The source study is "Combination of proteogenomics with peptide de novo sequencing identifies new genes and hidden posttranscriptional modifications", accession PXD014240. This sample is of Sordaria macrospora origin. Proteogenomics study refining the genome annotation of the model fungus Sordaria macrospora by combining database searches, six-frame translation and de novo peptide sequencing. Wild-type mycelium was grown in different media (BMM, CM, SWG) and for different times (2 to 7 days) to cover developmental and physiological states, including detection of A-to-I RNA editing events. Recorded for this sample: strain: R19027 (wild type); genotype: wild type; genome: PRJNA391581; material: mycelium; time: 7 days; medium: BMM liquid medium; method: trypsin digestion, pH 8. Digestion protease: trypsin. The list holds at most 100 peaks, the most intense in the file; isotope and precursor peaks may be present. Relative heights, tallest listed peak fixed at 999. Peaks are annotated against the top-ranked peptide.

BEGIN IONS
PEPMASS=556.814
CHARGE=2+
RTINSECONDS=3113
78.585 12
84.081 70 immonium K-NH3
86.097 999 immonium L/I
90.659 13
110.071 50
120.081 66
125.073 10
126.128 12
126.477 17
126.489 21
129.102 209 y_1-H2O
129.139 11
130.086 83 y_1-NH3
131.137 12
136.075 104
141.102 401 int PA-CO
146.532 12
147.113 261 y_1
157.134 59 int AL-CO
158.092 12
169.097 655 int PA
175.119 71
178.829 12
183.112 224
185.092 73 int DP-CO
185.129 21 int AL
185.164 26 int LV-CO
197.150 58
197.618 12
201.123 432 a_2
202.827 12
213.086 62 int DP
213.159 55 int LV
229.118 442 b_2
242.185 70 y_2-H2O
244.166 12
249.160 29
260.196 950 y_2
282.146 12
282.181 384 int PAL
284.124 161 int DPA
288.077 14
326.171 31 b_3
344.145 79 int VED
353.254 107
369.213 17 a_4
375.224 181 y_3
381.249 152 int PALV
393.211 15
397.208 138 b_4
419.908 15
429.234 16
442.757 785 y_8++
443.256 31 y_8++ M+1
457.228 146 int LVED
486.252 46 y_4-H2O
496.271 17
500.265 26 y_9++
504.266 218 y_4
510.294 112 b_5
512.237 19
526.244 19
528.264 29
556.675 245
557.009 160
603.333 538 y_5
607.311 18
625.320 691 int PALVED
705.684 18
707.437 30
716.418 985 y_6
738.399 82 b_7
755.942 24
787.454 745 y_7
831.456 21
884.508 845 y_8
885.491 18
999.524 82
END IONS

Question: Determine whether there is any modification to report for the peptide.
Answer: No, there is none to report.

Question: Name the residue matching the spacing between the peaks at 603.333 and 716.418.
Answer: A difference of 113.085 is observed; it matches leucine or isoleucine (L/I), residue mass 113.084.

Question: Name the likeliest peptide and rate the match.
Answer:
- IDPALVEDIK (0.99)

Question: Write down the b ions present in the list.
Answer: b2, b3, b4, b5 and b7.